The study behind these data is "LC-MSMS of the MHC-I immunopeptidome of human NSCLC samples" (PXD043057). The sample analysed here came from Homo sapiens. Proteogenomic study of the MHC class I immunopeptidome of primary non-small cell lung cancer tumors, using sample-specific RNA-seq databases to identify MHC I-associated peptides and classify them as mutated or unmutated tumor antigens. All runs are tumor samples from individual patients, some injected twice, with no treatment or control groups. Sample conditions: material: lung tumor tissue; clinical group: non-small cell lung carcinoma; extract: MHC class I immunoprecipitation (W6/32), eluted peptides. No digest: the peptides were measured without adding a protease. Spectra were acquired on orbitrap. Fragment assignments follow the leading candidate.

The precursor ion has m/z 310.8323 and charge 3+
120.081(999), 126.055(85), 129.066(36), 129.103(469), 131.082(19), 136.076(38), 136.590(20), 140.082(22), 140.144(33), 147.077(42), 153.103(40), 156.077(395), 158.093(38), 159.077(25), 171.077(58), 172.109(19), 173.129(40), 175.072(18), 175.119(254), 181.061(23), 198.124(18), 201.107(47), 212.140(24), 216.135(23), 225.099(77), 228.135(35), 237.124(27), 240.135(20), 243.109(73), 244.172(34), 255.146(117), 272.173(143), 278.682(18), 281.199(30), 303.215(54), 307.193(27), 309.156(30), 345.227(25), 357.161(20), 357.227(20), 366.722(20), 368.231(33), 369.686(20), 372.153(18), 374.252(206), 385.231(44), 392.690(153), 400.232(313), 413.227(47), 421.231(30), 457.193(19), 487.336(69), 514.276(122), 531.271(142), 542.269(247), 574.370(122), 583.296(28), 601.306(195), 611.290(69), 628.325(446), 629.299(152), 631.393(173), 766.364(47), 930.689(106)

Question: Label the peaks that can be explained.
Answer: 175.119 y1+ | 272.173 y2+ | 136.590 y2++ | 172.109 y3++ | 400.232 y4+ | 531.271 y5+ | 628.325 y6+ | 175.072 b2+ | 158.093 y1-NH3+ | 255.146 y2-NH3+ | 413.227 y8-H2O++ | 369.686 b8-H2O++ | 147.077 a2+ | 357.161 int. PMGA

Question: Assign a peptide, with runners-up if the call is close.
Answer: SSKPMGAPR
Match confidence: 0.99